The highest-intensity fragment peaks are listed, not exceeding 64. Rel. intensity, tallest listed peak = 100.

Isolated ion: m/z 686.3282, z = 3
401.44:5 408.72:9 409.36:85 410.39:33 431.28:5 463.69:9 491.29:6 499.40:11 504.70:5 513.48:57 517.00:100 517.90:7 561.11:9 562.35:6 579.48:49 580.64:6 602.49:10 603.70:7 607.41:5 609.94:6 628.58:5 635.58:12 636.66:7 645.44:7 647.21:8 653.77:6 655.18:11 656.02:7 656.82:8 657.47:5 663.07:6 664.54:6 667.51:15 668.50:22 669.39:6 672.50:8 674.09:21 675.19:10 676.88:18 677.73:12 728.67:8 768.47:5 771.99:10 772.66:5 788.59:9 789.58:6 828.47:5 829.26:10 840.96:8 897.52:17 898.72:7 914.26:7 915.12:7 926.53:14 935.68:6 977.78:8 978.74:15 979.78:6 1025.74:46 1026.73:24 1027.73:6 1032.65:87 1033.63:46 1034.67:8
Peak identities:
  401.44 y3 +PER
  602.49 y5 +SN
  788.59 y6 +W
  935.68 y7 +F
  1032.65 y8 +P
  517.00 y8^2
  926.53 b8
  463.69 b8^2
  1025.74 b9 +V
  513.48 b9^2
  635.58 b11^2 +PF
  728.67 b12^2 +W
  771.99 b13^2 +S
  829.26 b14^2 +N
  409.36 b4-NH3
  667.51 b6-NH3
  410.39 b4-NH3 13C
  789.58 y6 13C
  1026.73 b9 13C
  1033.63 y8 13C
Top hit: KEPAEENQVPFWSNPER
Assignment confidence: 90%
Share of listed intensity explained: 59%
Cleavages seen: 7 of 16
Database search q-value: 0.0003
From protein: PH domain-containing protein (SELMODRAFT_169402, D8RAA6)
Residues: 11-27
Taxon: Selaginella moellendorffii
Observed mass: 2055.963 Da

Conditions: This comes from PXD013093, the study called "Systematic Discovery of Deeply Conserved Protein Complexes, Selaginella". Material from Selaginella moellendorffii was analysed. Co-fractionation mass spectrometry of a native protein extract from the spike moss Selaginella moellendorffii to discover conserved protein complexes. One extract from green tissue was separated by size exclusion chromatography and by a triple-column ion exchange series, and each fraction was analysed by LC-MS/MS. The sample: run type: fraction series; material: green tissue; extract: native protein extract, size exclusion chromatography; fraction: SEC fraction 30. The digesting enzyme was trypsin. The measurements were made on Orbitrap Fusion Lumos. Fragment m/z values are accurate only to about 0.5.